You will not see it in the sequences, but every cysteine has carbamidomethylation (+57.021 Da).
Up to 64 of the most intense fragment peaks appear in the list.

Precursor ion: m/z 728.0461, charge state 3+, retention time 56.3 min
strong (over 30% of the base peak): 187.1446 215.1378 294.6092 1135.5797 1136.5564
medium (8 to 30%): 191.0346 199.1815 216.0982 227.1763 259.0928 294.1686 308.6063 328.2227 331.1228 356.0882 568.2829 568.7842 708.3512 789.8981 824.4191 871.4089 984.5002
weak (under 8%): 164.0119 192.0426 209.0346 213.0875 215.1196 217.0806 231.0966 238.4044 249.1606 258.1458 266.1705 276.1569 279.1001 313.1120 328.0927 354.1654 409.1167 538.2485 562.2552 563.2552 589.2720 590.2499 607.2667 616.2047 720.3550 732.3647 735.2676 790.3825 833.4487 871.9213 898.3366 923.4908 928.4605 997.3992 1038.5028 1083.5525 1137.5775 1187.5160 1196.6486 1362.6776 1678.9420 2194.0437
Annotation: [(276.1569, "y2 +EK"), (538.2485, "y4 +DF"), (824.4191, "y7 +SAK"), (923.4908, "y8 +V"), (1038.5028, "y9 +D"), (1135.5797, "y10 +P"), (568.2829, "y10²⁺"), (1362.6776, "y12 +NL"), (732.3647, "y13²⁺ +T"), (789.8981, "y14²⁺ +D"), (871.4089, "y15²⁺ +Y"), (984.5002, "y17²⁺ +IL"), (215.1378, "b2 +TI"), (328.2227, "b3 +I"), (258.1458, "y2-H2O"), (720.3550, "y6-NH3"), (187.1446, "a2"), (199.1815, "internal II-CO"), (213.0875, "internal PD"), (216.0982, "internal TN"), (217.0806, "internal DT"), (227.1763, "internal II"), (313.1120, "internal DTN-H2O"), (331.1228, "internal DTN"), (568.7842, "y10²⁺ 13C")]
Candidates:
- TIILYDTNLPDVSAKDFEK [0.99]
Modifications: none
Theoretical neutral mass: 2181.1205 Da
Precursor mass error: -1.9 ppm
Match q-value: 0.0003
From protein: Ketohexokinase (Khk, Q02974)
Neutral mass: 2181.116 Da
Order taken from the database: T1-I2, N8-L9, S13-K15, D16-F17, E18-K19

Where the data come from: This one is from Rattus norvegicus. The study examines how the pesticide and mitochondrial complex I inhibitor tebufenpyrad affects liver cells using proteomics. Primary rat hepatocytes were exposed for 24 hours to tebufenpyrad or a DMSO solvent control in triplicate, and both cell lysates and culture media (secretome) were analysed. The sample: treatment: vehicle (DMSO); dose: 0 µM (1% DMSO); time: 24 h. Protease used: trypsin. The spectra were recorded on Q Exactive.